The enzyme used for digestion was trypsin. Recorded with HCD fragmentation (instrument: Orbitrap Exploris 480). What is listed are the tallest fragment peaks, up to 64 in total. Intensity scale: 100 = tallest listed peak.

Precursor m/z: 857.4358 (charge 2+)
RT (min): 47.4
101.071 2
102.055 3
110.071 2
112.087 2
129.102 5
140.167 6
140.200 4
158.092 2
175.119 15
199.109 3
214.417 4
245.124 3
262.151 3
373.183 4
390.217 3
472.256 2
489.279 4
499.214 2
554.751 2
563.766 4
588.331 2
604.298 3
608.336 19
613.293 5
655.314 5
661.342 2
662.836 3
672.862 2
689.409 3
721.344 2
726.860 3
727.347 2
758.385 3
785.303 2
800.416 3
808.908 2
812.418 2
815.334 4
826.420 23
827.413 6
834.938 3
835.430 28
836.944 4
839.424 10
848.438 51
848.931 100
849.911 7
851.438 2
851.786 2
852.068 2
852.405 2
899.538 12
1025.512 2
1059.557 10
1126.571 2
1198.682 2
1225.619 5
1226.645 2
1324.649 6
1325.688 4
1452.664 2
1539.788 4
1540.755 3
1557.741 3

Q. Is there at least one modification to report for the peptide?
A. Yes; carbamidomethylation on C7.

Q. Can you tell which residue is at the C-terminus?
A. R, arginine.

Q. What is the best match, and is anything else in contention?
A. PTGNERC[Carbamidomethyl]PLTVVQSR
Confidence: 99%
Other candidates: none close

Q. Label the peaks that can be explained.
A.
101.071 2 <imm. Q>
102.055 3 <imm. E>
110.071 2 <none>
112.087 2 <imm. R-NH3>
129.102 5 <none>
140.167 6 <none>
140.200 4 <none>
158.092 2 <y1-NH3>
175.119 15 <y1>
199.109 3 <b2>
214.417 4 <none>
245.124 3 <y2-NH3>
262.151 3 <y2>
373.183 4 <y3-NH3>
390.217 3 <y3>
472.256 2 <y4-NH3>
489.279 4 <y4>
499.214 2 <b5>
554.751 2 <none>
563.766 4 <b10++>
588.331 2 <none>
604.298 3 <b11-H2O++>
608.336 19 <y10++>
613.293 5 <b11++>
655.314 5 <b6>
661.342 2 <none>
662.836 3 <b12++>
672.862 2 <y11++>
689.409 3 <none>
721.344 2 <none>
726.860 3 <b13++>
727.347 2 <none>
758.385 3 <y13++>
785.303 2 <none>
800.416 3 <none>
808.908 2 <y14++>
812.418 2 <none>
815.334 4 <b7>
826.420 23 <none>
827.413 6 <none>
834.938 3 <none>
835.430 28 <none>
836.944 4 <none>
839.424 10 <none>
848.438 51 <precursor-H2O++>
848.931 100 <precursor-NH3++>
849.911 7 <none>
851.438 2 <none>
851.786 2 <none>
852.068 2 <none>
852.405 2 <none>
899.538 12 <y8>
1025.512 2 <none>
1059.557 10 <y9>
1126.571 2 <none>
1198.682 2 <none>
1225.619 5 <b11>
1226.645 2 <none>
1324.649 6 <b12>
1325.688 4 <none>
1452.664 2 <none>
1539.788 4 <b14>
1540.755 3 <none>
1557.741 3 <none>

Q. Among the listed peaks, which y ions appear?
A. y1, y2, y3, y4, y8, y9, y10, y11, y13 and y14.